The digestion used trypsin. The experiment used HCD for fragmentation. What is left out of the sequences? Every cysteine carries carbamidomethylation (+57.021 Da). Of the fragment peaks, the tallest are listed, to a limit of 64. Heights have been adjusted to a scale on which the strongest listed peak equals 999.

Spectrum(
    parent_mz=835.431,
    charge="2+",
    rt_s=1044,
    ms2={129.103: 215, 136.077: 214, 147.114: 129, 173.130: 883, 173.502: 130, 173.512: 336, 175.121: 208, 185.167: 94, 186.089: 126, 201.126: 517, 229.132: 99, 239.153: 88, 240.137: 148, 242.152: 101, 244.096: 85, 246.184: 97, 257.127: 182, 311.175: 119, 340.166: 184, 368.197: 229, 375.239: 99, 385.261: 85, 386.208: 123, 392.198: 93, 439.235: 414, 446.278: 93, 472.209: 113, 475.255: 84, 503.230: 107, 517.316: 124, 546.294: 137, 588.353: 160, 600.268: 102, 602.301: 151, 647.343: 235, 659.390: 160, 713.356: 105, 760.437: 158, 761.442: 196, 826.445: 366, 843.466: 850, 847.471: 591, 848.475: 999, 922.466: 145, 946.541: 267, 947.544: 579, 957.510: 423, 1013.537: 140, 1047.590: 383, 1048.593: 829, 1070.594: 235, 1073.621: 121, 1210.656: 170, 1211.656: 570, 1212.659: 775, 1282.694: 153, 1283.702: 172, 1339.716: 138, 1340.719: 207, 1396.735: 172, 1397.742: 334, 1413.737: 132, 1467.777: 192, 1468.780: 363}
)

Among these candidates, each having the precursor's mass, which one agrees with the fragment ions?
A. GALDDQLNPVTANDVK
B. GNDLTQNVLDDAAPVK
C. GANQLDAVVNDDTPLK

Answer: A

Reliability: 99%
Peak labels:
ion	m/z
y(1)-H2O	129.103
y(1)	147.114
b(3)	242.152
y(2)	246.184
b(5)	472.209
y(4)	475.255
y(5)	546.294
b(6)	600.268
y(6)	647.343
b(7)	713.356
y(8)-NH3	826.445
y(8)	843.466
y(9)	957.510
y(10)	1070.594